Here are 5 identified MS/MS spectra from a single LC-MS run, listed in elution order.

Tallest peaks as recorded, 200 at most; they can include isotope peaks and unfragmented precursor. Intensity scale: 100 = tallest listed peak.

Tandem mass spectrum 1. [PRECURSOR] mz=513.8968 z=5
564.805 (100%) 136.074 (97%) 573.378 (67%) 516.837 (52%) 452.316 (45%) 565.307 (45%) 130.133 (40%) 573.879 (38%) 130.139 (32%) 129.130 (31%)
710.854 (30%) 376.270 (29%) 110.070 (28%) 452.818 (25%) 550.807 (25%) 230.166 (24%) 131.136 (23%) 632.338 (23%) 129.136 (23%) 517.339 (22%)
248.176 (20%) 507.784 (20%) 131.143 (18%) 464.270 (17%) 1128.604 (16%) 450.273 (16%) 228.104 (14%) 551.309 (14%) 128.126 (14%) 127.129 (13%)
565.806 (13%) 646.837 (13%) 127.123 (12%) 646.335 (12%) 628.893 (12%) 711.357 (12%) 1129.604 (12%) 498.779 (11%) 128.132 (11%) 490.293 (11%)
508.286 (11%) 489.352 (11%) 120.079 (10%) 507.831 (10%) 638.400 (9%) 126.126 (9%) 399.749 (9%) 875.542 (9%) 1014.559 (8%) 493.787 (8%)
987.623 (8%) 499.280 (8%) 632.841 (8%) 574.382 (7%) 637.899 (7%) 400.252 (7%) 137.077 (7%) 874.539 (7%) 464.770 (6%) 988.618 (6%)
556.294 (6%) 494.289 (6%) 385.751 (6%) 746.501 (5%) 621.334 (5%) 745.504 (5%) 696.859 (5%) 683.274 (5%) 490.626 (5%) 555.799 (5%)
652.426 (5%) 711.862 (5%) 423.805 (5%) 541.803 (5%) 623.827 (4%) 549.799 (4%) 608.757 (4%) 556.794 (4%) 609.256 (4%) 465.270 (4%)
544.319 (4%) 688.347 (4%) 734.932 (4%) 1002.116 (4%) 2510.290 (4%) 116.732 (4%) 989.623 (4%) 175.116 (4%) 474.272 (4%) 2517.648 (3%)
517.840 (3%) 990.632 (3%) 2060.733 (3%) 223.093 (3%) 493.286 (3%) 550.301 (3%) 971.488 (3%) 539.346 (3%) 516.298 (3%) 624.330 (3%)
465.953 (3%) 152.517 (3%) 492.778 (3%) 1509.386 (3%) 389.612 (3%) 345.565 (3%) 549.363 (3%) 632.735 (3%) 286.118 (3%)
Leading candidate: [+229.1629]-VRALEESNYELEGK[+229.1629]IK[+229.1629] (0.99)
Chemical formula: C106[13C]12H196N25[15N]3O34
Error: -11.9 ppm
Residues whose order the peaks leave open: V1-E5
Fragment matches:
376.270,y1
489.352,y2
423.805,y3^2
452.316,y4^2
516.837,y5^2
573.378,y6^2
637.899,y7^2
399.749,b5^2
464.270,b6^2
1014.559,b7
507.784,b7^2
1128.604,b8
564.805,b8^2
646.335,b9^2
710.854,b10^2
507.831,y5-H2O^2
628.893,y7-H2O^2
539.346,b3-NH3
652.426,b4-NH3
498.779,b7-H2O^2
555.799,b8-H2O^2
556.294,b8-NH3^2
544.319,int. EGK[+229.1629]
136.074,imm. Y
230.166,tag ion
126.126,reporter ion
127.123,reporter ion
127.129,reporter ion
128.126,reporter ion
128.132,reporter ion
129.130,reporter ion
129.136,reporter ion
130.133,reporter ion
130.139,reporter ion
131.136,reporter ion
131.143,reporter ion
137.077,imm. Y isotope
400.252,b5^2 isotope
452.818,y4^2 isotope
464.770,b6^2 isotope
465.270,b6^2 2nd isotope
499.280,b7-H2O^2 isotope
508.286,b7^2 isotope
517.339,y5^2 isotope
517.840,y5^2 2nd isotope
556.794,b8-NH3^2 isotope
565.307,b8^2 isotope
565.806,b8^2 2nd isotope
573.879,y6^2 isotope
574.382,y6^2 2nd isotope
638.400,y7^2 isotope
646.837,b9^2 isotope
711.357,b10^2 isotope
711.862,b10^2 2nd isotope
1129.604,b8 isotope

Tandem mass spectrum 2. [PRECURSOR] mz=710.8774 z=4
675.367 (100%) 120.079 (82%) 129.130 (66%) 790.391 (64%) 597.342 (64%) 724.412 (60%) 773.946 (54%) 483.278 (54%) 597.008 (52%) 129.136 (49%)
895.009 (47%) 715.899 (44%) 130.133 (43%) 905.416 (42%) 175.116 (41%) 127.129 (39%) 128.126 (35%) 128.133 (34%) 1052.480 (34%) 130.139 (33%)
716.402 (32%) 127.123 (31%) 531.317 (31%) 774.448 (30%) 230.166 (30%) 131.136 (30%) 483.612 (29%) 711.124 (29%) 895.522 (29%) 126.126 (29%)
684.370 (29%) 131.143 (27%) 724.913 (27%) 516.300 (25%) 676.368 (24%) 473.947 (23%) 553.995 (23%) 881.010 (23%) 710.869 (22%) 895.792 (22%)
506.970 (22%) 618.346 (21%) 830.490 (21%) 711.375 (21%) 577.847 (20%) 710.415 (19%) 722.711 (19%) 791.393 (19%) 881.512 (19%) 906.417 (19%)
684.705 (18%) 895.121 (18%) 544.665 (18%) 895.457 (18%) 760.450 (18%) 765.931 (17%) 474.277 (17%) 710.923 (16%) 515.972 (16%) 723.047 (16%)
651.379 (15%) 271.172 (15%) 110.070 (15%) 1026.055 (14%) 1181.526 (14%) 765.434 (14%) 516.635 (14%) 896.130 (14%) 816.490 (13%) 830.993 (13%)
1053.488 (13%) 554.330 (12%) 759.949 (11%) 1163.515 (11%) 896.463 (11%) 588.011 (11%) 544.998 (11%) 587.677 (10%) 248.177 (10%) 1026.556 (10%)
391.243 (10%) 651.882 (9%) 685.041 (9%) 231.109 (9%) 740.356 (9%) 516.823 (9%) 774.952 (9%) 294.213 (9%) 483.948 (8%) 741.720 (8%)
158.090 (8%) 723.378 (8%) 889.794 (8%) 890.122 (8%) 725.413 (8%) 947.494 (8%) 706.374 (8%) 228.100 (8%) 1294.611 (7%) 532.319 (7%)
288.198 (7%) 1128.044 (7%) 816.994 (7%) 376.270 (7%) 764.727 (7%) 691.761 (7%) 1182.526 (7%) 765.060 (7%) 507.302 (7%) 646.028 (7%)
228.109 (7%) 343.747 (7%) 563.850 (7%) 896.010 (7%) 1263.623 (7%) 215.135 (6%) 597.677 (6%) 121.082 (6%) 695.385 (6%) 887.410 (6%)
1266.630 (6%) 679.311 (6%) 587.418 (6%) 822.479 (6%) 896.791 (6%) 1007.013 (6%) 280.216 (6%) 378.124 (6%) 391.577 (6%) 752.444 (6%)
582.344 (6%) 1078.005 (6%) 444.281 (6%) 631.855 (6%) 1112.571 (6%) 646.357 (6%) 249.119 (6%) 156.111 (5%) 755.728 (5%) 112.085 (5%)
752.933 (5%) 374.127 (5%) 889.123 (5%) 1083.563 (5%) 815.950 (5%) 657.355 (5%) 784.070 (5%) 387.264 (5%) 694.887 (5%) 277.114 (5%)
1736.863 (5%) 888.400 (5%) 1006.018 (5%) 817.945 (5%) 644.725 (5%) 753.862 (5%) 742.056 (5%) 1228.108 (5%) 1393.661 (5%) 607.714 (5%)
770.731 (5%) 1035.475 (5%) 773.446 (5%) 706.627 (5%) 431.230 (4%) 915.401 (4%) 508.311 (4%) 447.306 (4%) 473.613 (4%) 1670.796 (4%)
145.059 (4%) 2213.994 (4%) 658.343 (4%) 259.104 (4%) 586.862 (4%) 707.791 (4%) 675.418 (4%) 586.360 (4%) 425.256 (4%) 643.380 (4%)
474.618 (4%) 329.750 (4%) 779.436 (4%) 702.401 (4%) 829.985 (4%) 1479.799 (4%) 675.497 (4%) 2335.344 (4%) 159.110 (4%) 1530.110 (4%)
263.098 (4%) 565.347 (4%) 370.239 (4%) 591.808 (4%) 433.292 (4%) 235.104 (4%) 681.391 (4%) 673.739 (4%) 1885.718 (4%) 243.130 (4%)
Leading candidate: [+229.1629]-K[+229.1629]VSNQRFEVIEFDDGSGSVLR (0.99)
Chemical formula: C119[13C]8H204N32[15N]2O39
Error: -15.1 ppm
Residues whose order the peaks leave open: S3-N4, Q5-R6, F7-E8, G17-S18
Fragment matches:
175.116,y1
288.198,y2
387.264,y3
531.317,y5
618.346,y6
675.367,y7
790.391,y8
905.416,y9
1052.480,y10
1181.526,y11
1294.611,y12
1393.661,y13
1078.005,y19^2
587.418,b1
294.213,b1^2
343.747,b2^2
444.281,b4^2
586.360,b6^2
391.243,b6^3
724.412,b8^2
483.278,b8^3
773.946,b9^2
516.300,b9^3
830.490,b10^2
553.995,b10^3
895.009,b11^2
597.008,b11^3
646.028,b12^3
1026.055,b13^2
684.370,b13^3
1083.563,b14^2
722.711,b14^3
741.720,b15^3
770.731,b16^3
158.090,y1-NH3
271.172,y2-NH3
370.239,y3-NH3
657.355,y7-H2O
658.343,y7-NH3
887.410,y9-H2O
1163.515,y11-H2O
577.847,b6-NH3^2
651.379,b7-NH3^2
715.899,b8-NH3^2
765.434,b9-NH3^2
706.374,parent-H2O^4
706.627,parent-NH3^4
947.494,parent^3
145.059,int. GS
215.135,int. IE-CO
235.104,int. FD-CO
243.130,int. IE
249.119,int. FE-CO
259.104,int. FE-H2O
263.098,int. FD
277.114,int. FE
378.124,int. FDD
112.085,imm. R-NH3
120.079,imm. F
230.166,tag ion
126.126,reporter ion
127.123,reporter ion
127.129,reporter ion
128.126,reporter ion
128.133,reporter ion
129.130,reporter ion
129.136,reporter ion
130.133,reporter ion
130.139,reporter ion
131.136,reporter ion
131.143,reporter ion
121.082,imm. F isotope
391.577,b6^3 isotope
483.612,b8^3 isotope
483.948,b8^3 2nd isotope
516.635,b9^3 isotope
532.319,y5 isotope
554.330,b10^3 isotope
586.862,b6^2 isotope
597.342,b11^3 isotope
597.677,b11^3 2nd isotope
646.357,b12^3 isotope
651.882,b7-NH3^2 isotope
676.368,y7 isotope
684.705,b13^3 isotope
685.041,b13^3 2nd isotope
716.402,b8-NH3^2 isotope
723.047,b14^3 isotope
723.378,b14^3 2nd isotope
724.913,b8^2 isotope
725.413,b8^2 2nd isotope
742.056,b15^3 isotope
765.931,b9-NH3^2 isotope
774.448,b9^2 isotope
774.952,b9^2 2nd isotope
791.393,y8 isotope
830.993,b10^2 isotope
906.417,y9 isotope
1026.556,b13^2 isotope
1053.488,y10 isotope
1182.526,y11 isotope

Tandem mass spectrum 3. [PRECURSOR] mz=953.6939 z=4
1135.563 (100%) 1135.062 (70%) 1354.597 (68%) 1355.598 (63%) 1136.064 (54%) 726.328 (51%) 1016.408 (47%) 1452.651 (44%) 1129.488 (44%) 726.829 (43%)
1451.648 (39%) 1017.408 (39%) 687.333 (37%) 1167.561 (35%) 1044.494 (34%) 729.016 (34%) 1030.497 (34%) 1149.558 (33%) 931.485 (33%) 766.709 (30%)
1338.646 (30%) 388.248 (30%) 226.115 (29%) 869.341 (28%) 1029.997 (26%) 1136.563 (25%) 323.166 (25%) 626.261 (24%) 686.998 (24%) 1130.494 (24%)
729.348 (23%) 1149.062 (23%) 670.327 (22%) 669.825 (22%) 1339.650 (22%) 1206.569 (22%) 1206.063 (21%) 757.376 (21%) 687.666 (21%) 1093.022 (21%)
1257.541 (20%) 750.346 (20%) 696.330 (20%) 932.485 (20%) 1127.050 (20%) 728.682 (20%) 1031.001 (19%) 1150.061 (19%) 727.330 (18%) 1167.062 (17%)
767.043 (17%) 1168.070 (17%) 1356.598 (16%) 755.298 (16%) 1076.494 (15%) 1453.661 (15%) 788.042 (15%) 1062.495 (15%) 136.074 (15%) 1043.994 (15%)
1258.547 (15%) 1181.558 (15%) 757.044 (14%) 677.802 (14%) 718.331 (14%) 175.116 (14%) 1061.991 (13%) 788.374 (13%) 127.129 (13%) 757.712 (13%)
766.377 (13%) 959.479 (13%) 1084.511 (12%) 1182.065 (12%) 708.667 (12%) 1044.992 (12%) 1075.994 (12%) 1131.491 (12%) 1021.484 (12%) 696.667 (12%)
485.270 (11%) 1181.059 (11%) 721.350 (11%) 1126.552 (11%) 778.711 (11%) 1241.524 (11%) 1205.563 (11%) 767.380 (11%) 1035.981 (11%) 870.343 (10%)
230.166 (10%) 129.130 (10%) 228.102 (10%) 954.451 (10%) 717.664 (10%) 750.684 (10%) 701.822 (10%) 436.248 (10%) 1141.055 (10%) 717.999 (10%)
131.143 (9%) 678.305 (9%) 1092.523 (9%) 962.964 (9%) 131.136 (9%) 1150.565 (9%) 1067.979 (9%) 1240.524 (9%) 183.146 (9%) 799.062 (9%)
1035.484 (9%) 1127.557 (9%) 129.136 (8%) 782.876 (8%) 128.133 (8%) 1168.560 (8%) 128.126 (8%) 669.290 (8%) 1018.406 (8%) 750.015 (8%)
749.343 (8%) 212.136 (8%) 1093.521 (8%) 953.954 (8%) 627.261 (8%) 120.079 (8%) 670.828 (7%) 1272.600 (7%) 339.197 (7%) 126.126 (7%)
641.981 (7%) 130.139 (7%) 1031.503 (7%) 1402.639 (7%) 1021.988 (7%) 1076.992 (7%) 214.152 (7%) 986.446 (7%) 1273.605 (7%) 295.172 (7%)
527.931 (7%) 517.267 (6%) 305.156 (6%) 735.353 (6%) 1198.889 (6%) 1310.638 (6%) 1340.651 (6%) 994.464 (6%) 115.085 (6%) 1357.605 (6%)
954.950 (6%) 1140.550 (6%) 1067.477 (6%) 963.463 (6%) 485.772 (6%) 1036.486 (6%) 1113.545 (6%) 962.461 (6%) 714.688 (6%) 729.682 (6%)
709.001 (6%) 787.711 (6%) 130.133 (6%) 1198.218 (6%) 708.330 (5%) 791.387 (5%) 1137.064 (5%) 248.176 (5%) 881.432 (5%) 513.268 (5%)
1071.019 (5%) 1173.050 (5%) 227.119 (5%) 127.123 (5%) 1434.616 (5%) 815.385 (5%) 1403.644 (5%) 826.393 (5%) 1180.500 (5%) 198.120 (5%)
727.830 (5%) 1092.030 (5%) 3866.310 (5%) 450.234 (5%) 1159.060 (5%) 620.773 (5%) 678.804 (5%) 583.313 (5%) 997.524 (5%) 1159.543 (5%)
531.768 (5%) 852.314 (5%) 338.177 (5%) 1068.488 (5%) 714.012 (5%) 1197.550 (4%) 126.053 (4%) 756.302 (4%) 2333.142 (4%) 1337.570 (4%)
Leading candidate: [+229.1629]-WM[+15.9949]RENVPEDSRPSTGYPLPPQIFNEC[+57.0215]QYR (0.90)
Chemical formula: C165[13C]4H252N45[15N]O51S2
Error: -16.3 ppm
Residues whose order the peaks leave open: W1-N5, V6-D9, S10-G15, C26-Q27
Fragment matches:
175.116,y1
338.177,y2
626.261,y4
755.298,y5
869.341,y6
1016.408,y7
1129.488,y8
1257.541,y9
1354.597,y10
677.802,y10^2
1451.648,y11
726.328,y11^2
782.876,y12^2
1205.563,y20^2
962.461,b5
1402.639,b9
701.822,b9^2
994.464,b15^2
1075.994,b16^2
717.664,b16^3
750.015,b17^3
1181.059,b18^2
787.711,b18^3
852.314,y6-NH3
1240.524,y9-NH3
1337.570,y10-NH3
669.290,y10-NH3^2
1434.616,y11-NH3
997.524,b6-CH4SO
1044.494,b6-NH3
1338.646,b9-CH4SO
1067.477,b16-NH3^2
388.248,a1
323.166,int. PPQ
339.197,int. PQI
436.248,int. LPPQ
583.313,int. PPQIF
729.348,int. PQIFNE
120.079,imm. F
136.074,imm. Y
230.166,tag ion
126.126,reporter ion
127.123,reporter ion
127.129,reporter ion
128.126,reporter ion
128.133,reporter ion
129.130,reporter ion
129.136,reporter ion
130.133,reporter ion
130.139,reporter ion
131.136,reporter ion
131.143,reporter ion
627.261,y4 isotope
678.305,y10^2 isotope
678.804,y10^2 2nd isotope
717.999,b16^3 isotope
718.331,b16^3 2nd isotope
726.829,y11^2 isotope
727.330,y11^2 2nd isotope
727.830,y11^2 3rd isotope
750.346,b17^3 isotope
750.684,b17^3 2nd isotope
756.302,y5 isotope
788.042,b18^3 isotope
788.374,b18^3 2nd isotope
870.343,y6 isotope
963.463,b5 isotope
1017.408,y7 isotope
1018.406,y7 2nd isotope
1067.979,b16-NH3^2 isotope
1068.488,b16-NH3^2 2nd isotope
1076.494,b16^2 isotope
1076.992,b16^2 2nd isotope
1130.494,y8 isotope
1131.491,y8 2nd isotope
1181.558,b18^2 isotope
1182.065,b18^2 2nd isotope
1206.063,y20^2 isotope
1206.569,y20^2 2nd isotope
1241.524,y9-NH3 isotope
1258.547,y9 isotope
1339.650,b9-CH4SO isotope
1340.651,b9-CH4SO 2nd isotope
1355.598,y10 isotope
1356.598,y10 2nd isotope
1357.605,y10 3rd isotope
1403.644,b9 isotope
1452.651,y11 isotope
1453.661,y11 2nd isotope

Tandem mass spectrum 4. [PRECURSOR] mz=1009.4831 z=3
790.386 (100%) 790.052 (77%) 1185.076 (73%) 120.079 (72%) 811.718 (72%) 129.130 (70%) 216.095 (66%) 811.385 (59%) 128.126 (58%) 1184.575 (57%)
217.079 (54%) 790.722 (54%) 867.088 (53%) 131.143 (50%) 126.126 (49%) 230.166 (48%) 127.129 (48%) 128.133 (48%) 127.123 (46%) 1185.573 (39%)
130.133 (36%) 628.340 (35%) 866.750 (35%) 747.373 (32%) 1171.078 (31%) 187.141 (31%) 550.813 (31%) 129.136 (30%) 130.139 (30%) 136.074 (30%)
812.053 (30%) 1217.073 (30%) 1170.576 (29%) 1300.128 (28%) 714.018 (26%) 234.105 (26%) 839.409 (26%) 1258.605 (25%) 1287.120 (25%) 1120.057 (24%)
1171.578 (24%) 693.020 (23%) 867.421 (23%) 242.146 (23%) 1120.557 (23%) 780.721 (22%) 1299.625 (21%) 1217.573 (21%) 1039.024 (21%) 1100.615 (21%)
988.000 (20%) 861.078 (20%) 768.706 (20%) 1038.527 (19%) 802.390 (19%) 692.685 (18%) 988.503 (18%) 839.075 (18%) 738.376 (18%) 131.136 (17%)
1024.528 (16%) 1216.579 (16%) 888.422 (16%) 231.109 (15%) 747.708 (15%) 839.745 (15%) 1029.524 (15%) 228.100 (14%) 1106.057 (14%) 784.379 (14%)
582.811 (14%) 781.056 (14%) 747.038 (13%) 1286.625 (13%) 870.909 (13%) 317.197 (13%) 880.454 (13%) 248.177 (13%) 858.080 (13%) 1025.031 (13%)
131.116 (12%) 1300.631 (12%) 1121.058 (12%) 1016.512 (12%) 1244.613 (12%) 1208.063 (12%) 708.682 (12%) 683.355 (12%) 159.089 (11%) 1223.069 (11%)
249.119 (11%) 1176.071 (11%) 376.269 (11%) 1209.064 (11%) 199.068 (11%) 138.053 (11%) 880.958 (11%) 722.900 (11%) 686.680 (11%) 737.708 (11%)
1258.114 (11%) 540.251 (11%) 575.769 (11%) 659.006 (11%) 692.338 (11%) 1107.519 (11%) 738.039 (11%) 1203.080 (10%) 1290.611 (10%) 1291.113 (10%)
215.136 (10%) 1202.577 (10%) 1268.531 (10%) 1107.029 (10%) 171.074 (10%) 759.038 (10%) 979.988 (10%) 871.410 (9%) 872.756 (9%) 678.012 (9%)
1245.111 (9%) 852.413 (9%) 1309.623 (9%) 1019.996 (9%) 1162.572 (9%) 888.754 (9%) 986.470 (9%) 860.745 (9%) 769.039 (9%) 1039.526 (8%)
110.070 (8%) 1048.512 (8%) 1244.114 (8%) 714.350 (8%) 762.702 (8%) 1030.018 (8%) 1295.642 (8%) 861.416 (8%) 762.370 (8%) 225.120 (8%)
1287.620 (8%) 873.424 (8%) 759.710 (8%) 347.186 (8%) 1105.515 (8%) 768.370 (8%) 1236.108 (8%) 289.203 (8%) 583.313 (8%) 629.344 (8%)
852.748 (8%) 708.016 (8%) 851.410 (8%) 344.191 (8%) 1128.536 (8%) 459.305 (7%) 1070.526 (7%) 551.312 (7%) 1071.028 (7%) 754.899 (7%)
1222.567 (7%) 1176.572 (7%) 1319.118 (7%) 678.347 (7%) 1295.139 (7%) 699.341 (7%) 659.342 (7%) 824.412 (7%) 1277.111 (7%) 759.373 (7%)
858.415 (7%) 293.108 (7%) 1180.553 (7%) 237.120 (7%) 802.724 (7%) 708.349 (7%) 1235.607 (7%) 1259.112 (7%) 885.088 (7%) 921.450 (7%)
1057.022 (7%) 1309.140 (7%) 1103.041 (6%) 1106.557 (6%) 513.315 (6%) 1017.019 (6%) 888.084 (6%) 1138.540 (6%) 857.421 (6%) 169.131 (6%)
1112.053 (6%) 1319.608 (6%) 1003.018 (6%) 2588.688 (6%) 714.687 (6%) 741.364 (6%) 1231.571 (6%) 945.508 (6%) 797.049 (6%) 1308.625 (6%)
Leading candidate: [+229.1629]-SM[+15.9949]LDK[+229.1629]DTSRWETNTYEFTLQS (0.90)
Chemical formula: C126[13C]8H206N30[15N]2O45S
Error: -15.5 ppm
Residues whose order the peaks leave open: M2-D4, K5-D6, T7-R9, W10-N13, Y15-E16, F17-T18, Q20-S21
Fragment matches:
234.105,y2
347.186,y3
317.197,b1
692.338,b4
582.811,b6^2
754.899,b9^2
1019.996,b13^2
1070.526,b14^2
1216.579,b16^2
216.095,y2-H2O
217.079,y2-NH3
513.315,b3-CH4SO
628.340,b4-CH4SO
1100.615,b6-CH4SO
1208.063,b16-NH3^2
289.203,a1
120.079,imm. F
136.074,imm. Y
159.089,imm. W
230.166,tag ion
126.126,reporter ion
127.123,reporter ion
127.129,reporter ion
128.126,reporter ion
128.133,reporter ion
129.130,reporter ion
129.136,reporter ion
130.133,reporter ion
130.139,reporter ion
131.136,reporter ion
131.143,reporter ion
583.313,b6^2 isotope
629.344,b4-CH4SO isotope
1071.028,b14^2 isotope
1217.073,b16^2 isotope
1217.573,b16^2 2nd isotope

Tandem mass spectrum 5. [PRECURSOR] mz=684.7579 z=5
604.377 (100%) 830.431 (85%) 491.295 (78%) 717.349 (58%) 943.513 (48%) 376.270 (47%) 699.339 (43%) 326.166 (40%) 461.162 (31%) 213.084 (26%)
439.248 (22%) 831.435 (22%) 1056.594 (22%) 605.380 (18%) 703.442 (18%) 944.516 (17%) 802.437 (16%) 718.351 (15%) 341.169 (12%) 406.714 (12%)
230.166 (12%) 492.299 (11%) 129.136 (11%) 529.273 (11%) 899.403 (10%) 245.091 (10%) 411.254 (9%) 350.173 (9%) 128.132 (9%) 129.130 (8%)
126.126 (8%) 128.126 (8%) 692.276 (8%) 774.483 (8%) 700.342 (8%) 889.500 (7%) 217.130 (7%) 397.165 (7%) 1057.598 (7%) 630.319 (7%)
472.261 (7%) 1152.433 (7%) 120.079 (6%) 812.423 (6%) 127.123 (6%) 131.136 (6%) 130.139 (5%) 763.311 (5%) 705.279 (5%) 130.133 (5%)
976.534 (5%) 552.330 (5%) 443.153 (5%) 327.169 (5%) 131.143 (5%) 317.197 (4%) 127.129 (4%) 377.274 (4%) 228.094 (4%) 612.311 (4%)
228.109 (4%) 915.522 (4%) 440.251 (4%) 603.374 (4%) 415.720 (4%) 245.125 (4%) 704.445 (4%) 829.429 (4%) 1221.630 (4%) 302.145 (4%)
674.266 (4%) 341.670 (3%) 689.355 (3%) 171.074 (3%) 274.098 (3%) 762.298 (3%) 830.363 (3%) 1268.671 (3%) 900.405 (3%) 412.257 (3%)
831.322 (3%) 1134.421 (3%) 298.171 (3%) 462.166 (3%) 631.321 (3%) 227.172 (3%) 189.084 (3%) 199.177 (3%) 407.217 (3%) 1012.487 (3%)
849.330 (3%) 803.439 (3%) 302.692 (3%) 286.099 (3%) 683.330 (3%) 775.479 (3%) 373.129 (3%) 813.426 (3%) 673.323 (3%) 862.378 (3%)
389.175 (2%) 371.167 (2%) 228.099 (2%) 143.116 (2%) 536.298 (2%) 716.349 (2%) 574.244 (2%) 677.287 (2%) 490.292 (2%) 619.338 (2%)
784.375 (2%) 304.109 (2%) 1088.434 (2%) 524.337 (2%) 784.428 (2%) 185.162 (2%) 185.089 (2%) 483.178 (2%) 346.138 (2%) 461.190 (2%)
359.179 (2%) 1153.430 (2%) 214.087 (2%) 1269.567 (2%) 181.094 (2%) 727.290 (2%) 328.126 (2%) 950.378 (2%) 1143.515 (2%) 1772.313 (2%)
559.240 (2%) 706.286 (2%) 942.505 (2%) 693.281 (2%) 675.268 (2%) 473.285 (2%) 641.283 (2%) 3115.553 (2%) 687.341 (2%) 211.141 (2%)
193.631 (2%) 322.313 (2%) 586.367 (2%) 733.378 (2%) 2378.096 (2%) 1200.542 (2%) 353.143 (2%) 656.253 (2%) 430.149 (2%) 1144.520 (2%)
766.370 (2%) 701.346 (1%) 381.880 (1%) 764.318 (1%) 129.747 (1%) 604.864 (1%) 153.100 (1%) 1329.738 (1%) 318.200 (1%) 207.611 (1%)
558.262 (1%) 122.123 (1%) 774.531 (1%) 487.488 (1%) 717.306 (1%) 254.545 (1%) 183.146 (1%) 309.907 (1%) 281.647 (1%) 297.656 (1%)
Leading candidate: [+229.1629]-SPDTSLLLPDLLPM[+15.9949]TDPFGSTSDAVIDK[+229.1629] (0.99)
Chemical formula: C146[13C]8H249N31[15N]2O51S
Error: -8.9 ppm
Residues whose order the peaks leave open: P2-D3, P9-D10, L11-D16, P17-F18, G19-T21
Fragment matches:
376.270,y1
491.295,y2
604.377,y3
302.692,y3^2
703.442,y4
774.483,y5
889.500,y6
976.534,y7
1221.630,y10
733.378,y12^2
317.197,b1
529.273,b3
630.319,b4
717.349,b5
830.431,b6
943.513,b7
1056.594,b8
1268.671,b10
473.285,y2-H2O
586.367,y3-H2O
612.311,b4-H2O
699.339,b5-H2O
812.423,b6-H2O
689.355,a5
802.437,a6
915.522,a7
171.074,int. TS-H2O
183.146,int. LP-CO
185.089,int. PD-CO
189.084,int. TS
199.177,int. LL-CO
211.141,int. LP
213.084,int. PD
217.130,int. PF-CO
227.172,int. LL
245.091,int. PM[+15.9949]
245.125,int. PF
274.098,int. SDA
286.099,int. DTS-H2O
302.145,int. PFG
304.109,int. DTS
326.166,int. LPD
328.126,int. PM[+15.9949]T-H2O
346.138,int. PM[+15.9949]T
389.175,int. PFGS
439.248,int. LLPD
461.162,int. PM[+15.9949]TD
536.298,int. PDLLP
683.330,int. PDLLPM[+15.9949]
705.279,int. PM[+15.9949]TDPF
120.079,imm. F
230.166,tag ion
126.126,reporter ion
127.123,reporter ion
127.129,reporter ion
128.126,reporter ion
128.132,reporter ion
129.130,reporter ion
129.136,reporter ion
130.133,reporter ion
130.139,reporter ion
131.136,reporter ion
131.143,reporter ion
214.087,int. PD isotope
318.200,b1 isotope
327.169,int. LPD isotope
377.274,y1 isotope
440.251,int. LLPD isotope
462.166,int. PM[+15.9949]TD isotope
492.299,y2 isotope
605.380,y3 isotope
631.321,b4 isotope
700.342,b5-H2O isotope
701.346,b5-H2O 2nd isotope
704.445,y4 isotope
706.286,int. PM[+15.9949]TDPF isotope
718.351,b5 isotope
803.439,a6 isotope
813.426,b6-H2O isotope
831.435,b6 isotope
944.516,b7 isotope
1057.598,b8 isotope

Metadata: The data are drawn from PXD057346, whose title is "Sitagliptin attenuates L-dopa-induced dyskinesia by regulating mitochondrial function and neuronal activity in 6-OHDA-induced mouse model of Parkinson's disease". In terms of species, the sample is from Mus musculus. Sample conditions: run type: fraction series; material: striatum; mixed conditions: vehicle + L-dopa and sitagliptin + L-dopa; fraction: fraction 03. Peptides were produced with trypsin as the protease. Fragmentation by HCD; spectra measured on Orbitrap Exploris 240.